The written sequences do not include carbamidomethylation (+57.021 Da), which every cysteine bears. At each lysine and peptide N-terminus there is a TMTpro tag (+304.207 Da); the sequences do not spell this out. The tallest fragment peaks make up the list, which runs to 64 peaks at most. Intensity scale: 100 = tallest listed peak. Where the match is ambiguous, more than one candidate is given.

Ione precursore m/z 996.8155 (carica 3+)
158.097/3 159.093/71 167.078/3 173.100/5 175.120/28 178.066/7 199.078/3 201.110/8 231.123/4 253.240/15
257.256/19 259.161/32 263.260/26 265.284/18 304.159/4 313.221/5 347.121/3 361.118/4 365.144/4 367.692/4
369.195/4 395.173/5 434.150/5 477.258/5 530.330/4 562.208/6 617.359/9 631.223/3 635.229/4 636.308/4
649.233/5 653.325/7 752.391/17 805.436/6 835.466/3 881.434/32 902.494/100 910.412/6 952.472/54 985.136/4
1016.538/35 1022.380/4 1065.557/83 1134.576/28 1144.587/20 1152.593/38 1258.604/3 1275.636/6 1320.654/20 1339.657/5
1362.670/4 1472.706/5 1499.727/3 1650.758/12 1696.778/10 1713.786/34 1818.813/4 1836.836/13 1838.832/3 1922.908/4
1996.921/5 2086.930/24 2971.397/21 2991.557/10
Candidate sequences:
#1 SCTVEAISWCQSMQNPSTSLLER | almost certain
Formula: C118[13C]7H203N33[15N]2O43S3; Monoisotopic mass: 2987.4112 Da; Mass error: +4.5 ppm; Share of listed intensity explained: 73%; Observed mass: 2987.425 Da; Order not fixed by the main ion series: S1-T3, C10-Q11, S17-T18
Marked peaks: 175.120 [y1] | 304.159 [y2] | 530.330 [y4] | 617.359 [y5] | 805.436 [y7] | 902.494 [y8] | 1016.538 [y9] | 1144.587 [y10] | 1275.636 [y11] | 1362.670 [y12] | 1650.758 [y14] | 1836.836 [y15] | 653.325 [b3] | 752.391 [b4] | 881.434 [b5] | 952.472 [b6] | 1065.557 [b7] | 1152.593 [b8] | 1713.786 [b12] | 2086.930 [b15] | 1258.604 [y11-17] | 1472.706 [y13-18] | 1818.813 [y15-18] | 910.412 [y15-17^2+] | 1134.576 [b8-18] | 1320.654 [b9-18] | 1696.778 [b12-17] | 434.150 [internal-SWC] | 562.208 [internal-SWCQ] | 159.093 [immonium W]

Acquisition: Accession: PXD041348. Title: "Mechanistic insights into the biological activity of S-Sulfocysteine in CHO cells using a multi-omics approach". The sample was taken from Cricetulus griseus. The sample: run type: fraction series; strain: CHO-K1 GS; material: cells; extract: tryptic peptides, high pH reversed-phase fraction; fraction: fraction 3. The digesting enzyme was trypsin. The peptides were measured on timsTOF Pro.